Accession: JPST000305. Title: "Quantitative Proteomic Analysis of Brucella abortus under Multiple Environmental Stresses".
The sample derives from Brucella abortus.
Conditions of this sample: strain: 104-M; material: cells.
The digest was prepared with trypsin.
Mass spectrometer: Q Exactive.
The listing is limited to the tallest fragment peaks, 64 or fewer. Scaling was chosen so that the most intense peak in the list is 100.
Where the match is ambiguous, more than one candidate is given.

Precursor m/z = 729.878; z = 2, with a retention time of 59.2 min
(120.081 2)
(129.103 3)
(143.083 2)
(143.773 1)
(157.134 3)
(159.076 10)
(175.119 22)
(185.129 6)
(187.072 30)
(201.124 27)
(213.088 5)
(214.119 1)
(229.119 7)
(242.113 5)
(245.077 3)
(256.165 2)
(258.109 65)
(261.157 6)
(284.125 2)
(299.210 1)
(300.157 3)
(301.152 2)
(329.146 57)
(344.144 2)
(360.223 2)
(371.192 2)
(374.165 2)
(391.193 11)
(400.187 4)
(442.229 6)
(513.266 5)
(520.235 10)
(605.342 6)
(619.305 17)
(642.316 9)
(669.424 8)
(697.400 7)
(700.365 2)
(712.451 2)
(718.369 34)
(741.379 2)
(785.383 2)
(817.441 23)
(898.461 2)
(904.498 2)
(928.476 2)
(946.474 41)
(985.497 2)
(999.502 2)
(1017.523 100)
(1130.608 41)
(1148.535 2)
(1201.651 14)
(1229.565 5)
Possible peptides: {"DAAAIAEVVVETDR": 0.99}
Mods: none | Chemical formula: C61H103N17O24 | Cleavages seen: 11 of 13 | Protein match: UbiH/COQ6 monooxygenase family (BruAb1_1875, Q57AZ7) | Protein positions: 317-330
Fragment ions: 143.083 [internal AA]; 157.134 [internal AI-CO]; 159.076 [a2]; 175.119 [y1]; 185.129 [internal AI]; 187.072 [b2]; 214.119 [internal AAA]; 256.165 [internal AAI]; 258.109 [b3]; 300.157 [internal AEV]; 301.152 [a4]; 329.146 [b4]; 374.165 [y3-NH3]; 391.193 [y3]; 442.229 [b5]; 513.266 [b6]; 520.235 [y4]; 619.305 [y5]; 642.316 [b7]; 700.365 [y6-H2O]; 718.369 [y6]; 741.379 [b8]; 817.441 [y7]; 928.476 [y8-H2O]; 946.474 [y8]; 999.502 [y9-H2O]; 1017.523 [y9]; 1130.608 [y10]; 1201.651 [y11]
Probably mixed in: DIDESLDFYVNK (2+), giving 229.119 [b2]; 261.157 [y2]; 344.144 [b3]; 360.223 [y3]; 785.383 [y6]; 985.497 [y8]; 1229.565 [y10]